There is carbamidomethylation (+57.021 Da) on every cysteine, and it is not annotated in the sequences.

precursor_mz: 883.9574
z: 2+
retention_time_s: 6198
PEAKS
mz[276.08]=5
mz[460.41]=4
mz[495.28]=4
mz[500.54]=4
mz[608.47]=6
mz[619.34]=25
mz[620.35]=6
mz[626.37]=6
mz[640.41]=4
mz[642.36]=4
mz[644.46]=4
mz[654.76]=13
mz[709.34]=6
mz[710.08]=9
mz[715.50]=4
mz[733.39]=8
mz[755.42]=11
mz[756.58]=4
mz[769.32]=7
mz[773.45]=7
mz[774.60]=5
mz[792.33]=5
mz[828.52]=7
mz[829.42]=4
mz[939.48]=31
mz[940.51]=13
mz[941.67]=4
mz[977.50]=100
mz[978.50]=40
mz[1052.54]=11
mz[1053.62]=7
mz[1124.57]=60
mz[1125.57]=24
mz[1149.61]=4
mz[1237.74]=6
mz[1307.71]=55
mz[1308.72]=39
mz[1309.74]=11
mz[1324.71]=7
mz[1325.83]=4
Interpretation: ALFQPSALGLENAGIHE - high
Modifications: none; Molecular formula: C79H123N21O25; Precursor mass error: +0.2 ppm; Share of listed intensity explained: 37%; Neutral mass: 1765.900 Da
Ion assignments:
b4: 460.41
b6-H2O: 626.37
y6: 640.41
b6: 644.46
y13++: 654.76
y14-H2O++: 709.34
b7: 715.50
y7: 769.32
b8: 828.52
b8 isotope: 829.42
y9: 939.48
y9 isotope: 940.51
y10: 1052.54
y10 isotope: 1053.62
y13: 1307.71
y13 isotope: 1308.72

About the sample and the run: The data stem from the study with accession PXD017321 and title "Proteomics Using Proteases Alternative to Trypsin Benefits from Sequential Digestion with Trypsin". The origin of the sample is Schizosaccharomyces pombe OY26. Conditions of this sample: strain: oy26; material: whole cell lysate; extract: in-gel digest with GluC. Protein cleavage by Glu-C. Spectra were acquired by CID fragmentation; the instrument was LTQ Orbitrap Elite. Fragment m/z values are accurate only to about 0.5.